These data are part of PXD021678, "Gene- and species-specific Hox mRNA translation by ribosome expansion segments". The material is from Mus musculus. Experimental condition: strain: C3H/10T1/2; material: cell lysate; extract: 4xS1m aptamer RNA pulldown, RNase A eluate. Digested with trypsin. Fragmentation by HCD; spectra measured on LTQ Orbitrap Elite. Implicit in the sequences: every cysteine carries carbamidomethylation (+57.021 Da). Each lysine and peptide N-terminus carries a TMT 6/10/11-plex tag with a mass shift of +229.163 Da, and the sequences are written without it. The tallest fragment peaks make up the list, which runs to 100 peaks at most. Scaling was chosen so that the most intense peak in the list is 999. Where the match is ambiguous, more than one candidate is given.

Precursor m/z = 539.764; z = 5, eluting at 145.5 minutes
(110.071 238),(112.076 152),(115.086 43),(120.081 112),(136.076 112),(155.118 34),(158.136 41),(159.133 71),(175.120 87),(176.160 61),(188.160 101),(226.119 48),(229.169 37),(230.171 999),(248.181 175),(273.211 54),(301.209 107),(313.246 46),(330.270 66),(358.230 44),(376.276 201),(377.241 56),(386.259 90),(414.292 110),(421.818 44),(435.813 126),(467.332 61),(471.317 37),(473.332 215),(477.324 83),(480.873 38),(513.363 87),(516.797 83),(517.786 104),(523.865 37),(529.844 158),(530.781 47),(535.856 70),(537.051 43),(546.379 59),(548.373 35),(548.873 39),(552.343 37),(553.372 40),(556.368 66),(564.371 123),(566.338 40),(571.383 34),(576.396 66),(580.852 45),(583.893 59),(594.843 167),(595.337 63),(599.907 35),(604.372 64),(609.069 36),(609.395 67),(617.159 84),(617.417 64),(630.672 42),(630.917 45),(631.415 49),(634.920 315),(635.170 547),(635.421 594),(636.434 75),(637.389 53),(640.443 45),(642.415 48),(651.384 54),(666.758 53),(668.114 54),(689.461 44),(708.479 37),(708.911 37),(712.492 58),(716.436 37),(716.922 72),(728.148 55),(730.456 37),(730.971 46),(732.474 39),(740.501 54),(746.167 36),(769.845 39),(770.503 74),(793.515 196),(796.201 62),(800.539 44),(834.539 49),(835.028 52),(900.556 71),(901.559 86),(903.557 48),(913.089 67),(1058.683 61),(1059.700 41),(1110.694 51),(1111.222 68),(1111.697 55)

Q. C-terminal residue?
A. That is lysine (K).

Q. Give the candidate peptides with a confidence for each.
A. ALVKPQAIKPKMPK (99%)

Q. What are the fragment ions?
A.
230.17	whole tag
273.21	a1
301.21	b1
376.28	y1
414.29	b2
435.81	b4^2+
473.33	y2
513.36	b3
529.84	y5^2+
546.38	b9^3+
548.37	b6^2+
548.87	b6^2+ isotope
583.89	b7^2+
604.37	y3
609.07	y10^3+
631.42	b8-18^2+
640.44	b8^2+
708.48	y6^2+
728.15	y11^3+
800.54	y8^2+
913.09	y10^2+
1058.68	y5

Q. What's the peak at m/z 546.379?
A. m/z 546.379, ion b9^3+, the first 9 residues (ALVKPQAIK), charge 3+.

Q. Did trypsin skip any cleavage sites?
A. Missed cleavages: 1; C-terminal to K11.

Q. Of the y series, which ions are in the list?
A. y1, y2, y3, y5, y6, y8, y10 and y11.

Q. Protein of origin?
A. Large ribosomal subunit protein eL29 (Rpl29, P47915), residues 74 to 87 (not unique: other genes encoding it, 1).